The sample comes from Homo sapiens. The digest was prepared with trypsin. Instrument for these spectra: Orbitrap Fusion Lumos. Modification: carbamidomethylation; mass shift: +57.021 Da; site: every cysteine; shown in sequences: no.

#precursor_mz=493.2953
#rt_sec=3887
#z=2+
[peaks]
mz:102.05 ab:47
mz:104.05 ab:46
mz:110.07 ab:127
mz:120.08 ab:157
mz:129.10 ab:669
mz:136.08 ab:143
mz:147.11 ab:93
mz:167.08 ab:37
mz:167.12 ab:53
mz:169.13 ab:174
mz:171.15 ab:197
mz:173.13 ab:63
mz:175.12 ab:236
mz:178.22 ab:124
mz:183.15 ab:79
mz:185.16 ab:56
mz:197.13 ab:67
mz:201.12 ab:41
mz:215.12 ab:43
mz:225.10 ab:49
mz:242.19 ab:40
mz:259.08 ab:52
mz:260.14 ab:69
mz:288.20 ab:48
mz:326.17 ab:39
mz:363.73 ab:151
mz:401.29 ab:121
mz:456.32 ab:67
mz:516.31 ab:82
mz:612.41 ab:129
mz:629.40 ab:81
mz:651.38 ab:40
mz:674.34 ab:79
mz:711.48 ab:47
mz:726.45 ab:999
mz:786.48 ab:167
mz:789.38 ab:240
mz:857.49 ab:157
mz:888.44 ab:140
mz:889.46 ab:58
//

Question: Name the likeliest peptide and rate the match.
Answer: KMPLDILR
Posterior probability: 99%

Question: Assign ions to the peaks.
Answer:
y(6)	726.45
y(1)	175.12
y(7)	857.49
y(6)^2	363.73
y(3)	401.29
y(4)	516.31
y(5)	629.40
b(2)	260.14
y(2)	288.20
imm M	104.05
int(PLD)	326.17